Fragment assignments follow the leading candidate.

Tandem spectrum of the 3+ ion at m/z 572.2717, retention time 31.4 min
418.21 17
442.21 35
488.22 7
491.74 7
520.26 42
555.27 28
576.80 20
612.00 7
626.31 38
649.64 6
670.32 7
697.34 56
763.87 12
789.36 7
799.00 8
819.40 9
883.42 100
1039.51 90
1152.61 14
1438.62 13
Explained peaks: 418.21 [y(4)]; 555.27 [y(5) +H]; 626.31 [y(6) +A]; 697.34 [y(7) +A]; 883.42 [y(8) +W]; 442.21 [y(8)++]; 491.74 [y(9)++ +V]; 1039.51 [y(10) +G]; 520.26 [y(10)++]; 1152.61 [y(11) +L]; 576.80 [y(11)++]; 763.87 [y(15)++]
Top hit: GMEGSTLGVWAAHGEGR
Probability correct: 99%
Modified residues: none
Mass error: +2.3 ppm
Explained intensity: 88%
Bonds covered: 9 of 16
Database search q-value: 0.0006
Precursor neutral mass: 1713.793 Da
Stretches of unproven order: G1-M2, E3-T6, G14-R17

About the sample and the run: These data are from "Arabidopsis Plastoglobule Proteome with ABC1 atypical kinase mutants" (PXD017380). This sample is of Arabidopsis thaliana origin. enzyme=trypsin. The instrument was Q Exactive.